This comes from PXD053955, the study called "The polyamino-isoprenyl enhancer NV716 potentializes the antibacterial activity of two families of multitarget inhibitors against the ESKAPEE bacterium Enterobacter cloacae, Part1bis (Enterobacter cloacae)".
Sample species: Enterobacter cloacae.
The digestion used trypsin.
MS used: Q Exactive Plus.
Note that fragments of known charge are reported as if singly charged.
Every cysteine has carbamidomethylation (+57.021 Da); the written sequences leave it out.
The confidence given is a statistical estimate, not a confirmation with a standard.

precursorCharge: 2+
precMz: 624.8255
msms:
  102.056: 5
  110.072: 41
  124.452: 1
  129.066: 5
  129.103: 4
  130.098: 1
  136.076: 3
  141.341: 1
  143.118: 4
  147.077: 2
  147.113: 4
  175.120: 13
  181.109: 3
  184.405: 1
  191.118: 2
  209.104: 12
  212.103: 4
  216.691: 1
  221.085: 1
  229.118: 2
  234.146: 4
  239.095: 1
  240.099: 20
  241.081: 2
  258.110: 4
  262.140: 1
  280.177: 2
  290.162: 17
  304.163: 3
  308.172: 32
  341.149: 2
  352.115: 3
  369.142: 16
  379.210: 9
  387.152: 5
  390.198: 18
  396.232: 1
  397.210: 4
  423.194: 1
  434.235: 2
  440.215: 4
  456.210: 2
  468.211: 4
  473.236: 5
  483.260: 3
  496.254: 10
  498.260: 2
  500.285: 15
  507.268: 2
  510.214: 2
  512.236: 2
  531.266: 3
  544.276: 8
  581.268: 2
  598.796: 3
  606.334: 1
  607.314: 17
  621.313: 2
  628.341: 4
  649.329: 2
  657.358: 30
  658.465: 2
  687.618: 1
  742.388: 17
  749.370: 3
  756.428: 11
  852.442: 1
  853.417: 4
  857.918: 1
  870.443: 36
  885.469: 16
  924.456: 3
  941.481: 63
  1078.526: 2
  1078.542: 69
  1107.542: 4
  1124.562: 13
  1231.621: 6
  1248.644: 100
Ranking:
1. GLHAQNQPVER - 99%
PTMs: none; Elemental formula: C52H85N19O17; Theoretical neutral mass: 1247.6371 Da; Mass error: -0.5 ppm; Share of listed intensity explained: 64%; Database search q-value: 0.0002; From protein: Selenocysteine-specific elongation factor (selB, A0A7H8UBV5); Residues: 220-230
Ions assigned: [(1248.644, "precursor"), (1078.542, "y9"), (941.481, "y8"), (110.072, "imm(H)"), (870.443, "y7"), (308.172, "b3"), (742.388, "y6"), (290.162, "b3-H2O"), (500.285, "y4"), (175.120, "y1"), (209.104, "internal HA"), (379.210, "b4"), (102.056, "imm(E)"), (143.118, "a2"), (628.341, "y5"), (853.417, "y7-NH3"), (531.266, "y9-NH3++"), (181.109, "internal HA-CO"), (483.260, "y4-NH3"), (304.163, "y2"), (924.456, "y8-NH3"), (749.370, "b7"), (280.177, "a3"), (621.313, "b6"), (229.118, "internal VE"), (507.268, "b5"), (852.442, "y7-H2O")]